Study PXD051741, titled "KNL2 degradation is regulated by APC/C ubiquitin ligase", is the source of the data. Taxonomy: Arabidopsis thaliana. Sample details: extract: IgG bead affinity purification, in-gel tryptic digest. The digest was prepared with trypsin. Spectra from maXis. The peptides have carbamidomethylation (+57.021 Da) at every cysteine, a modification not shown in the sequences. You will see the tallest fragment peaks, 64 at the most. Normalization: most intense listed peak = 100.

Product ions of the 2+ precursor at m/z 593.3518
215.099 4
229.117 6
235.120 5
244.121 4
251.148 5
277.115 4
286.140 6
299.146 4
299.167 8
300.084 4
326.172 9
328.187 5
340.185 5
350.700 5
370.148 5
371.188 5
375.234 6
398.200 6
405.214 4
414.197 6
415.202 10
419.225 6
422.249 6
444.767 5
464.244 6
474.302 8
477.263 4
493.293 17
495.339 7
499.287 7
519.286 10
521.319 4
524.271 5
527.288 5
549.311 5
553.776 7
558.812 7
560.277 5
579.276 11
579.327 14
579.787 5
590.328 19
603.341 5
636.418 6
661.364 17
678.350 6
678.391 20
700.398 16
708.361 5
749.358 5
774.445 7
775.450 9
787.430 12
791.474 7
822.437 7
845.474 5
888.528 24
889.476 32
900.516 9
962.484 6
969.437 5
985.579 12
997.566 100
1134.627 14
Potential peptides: {"TVPPLVFSAVR": "high"}
PTMs: none | Monoisotopic mass: 1184.6917 Da | Mass error: -2.3 ppm | Explained intensity: 21% | Cleavages seen: 5 of 10 | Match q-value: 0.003 | Specificity: one end was not made by the enzyme
Assigned peaks:
579.327,y5
678.391,y6
791.474,y7
888.528,y8
444.767,y8 2+
985.579,y9
493.293,y9 2+
661.364,y6-NH3
774.445,y7-NH3
405.214,VFSA internal